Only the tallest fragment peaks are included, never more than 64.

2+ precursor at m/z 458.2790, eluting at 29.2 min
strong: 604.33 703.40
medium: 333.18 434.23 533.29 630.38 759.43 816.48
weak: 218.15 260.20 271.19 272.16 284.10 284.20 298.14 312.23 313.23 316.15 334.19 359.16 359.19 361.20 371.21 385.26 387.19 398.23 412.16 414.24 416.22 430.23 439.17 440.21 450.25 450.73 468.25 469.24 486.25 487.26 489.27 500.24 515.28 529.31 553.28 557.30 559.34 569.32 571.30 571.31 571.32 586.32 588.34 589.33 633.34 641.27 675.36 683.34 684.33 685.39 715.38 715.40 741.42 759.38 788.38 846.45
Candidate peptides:
#1 VIVAVTDAK | 0.99
Modifications: none | Elemental formula: C41H74N10O13 | Calculated monoisotopic mass: 914.5437 Da | Intensity explained: 64% | From protein: Glucose-6-phosphate isomerase (pgi, A0AA37KKW3) | Protein positions: 172-180 | Order not fixed by the main ion series: A8-K9
Identified fragments: 703.40 y7 | 604.33 y6 | 434.23 y4 | 533.29 y5 | 816.48 y8 | 333.18 y3 | 312.23 b3 | 387.19 int(AVTD) | 316.15 y3-NH3 | 685.39 y7-H2O | 515.28 y5-H2O | 586.32 y6-H2O | 416.22 y4-H2O | 218.15 y2 | 272.16 int(AVT)

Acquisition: The biological source of the sample is Phocaeicola dorei CL02T00C15. Biofilms in SAB+ medium under anaerobic conditions; tryptic digestion; label-free nanoLC (C18 PepSep) coupled to timsTOF Pro in DDA-PASEF mode. The sample: strain: CL02T00C15; medium: SAB+ broth. enzyme=trypsin. The peptides were measured on timsTOF Pro.